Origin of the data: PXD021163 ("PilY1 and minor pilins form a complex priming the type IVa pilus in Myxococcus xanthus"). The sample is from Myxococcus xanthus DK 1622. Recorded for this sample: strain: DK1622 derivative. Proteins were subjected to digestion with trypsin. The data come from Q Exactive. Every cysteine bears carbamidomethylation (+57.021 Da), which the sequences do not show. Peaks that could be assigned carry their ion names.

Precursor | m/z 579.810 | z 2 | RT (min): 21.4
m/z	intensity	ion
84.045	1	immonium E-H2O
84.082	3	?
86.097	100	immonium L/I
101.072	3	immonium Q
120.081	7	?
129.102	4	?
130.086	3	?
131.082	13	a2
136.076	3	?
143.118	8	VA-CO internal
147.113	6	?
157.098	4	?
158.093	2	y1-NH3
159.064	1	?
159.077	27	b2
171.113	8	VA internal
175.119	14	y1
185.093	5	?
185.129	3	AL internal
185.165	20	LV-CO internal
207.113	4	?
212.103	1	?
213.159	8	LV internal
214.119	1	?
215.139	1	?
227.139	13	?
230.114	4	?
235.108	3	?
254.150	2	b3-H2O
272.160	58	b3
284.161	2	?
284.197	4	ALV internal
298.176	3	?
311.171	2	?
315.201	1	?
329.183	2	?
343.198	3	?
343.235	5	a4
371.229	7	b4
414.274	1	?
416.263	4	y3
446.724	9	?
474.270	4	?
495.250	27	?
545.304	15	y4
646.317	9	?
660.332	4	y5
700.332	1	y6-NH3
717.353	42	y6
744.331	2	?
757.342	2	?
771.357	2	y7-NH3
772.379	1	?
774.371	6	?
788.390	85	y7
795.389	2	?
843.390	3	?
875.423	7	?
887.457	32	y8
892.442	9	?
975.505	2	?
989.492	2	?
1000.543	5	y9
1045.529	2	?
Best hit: SALVAGDEQLR
Est. probability: 99%
Elemental formula: C48H83N15O18 | Theoretical neutral mass: 1157.6041 Da | Bond coverage: 8 of 10 | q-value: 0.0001 | Species: Myxococcus xanthus | Measured neutral mass: 1157.605 Da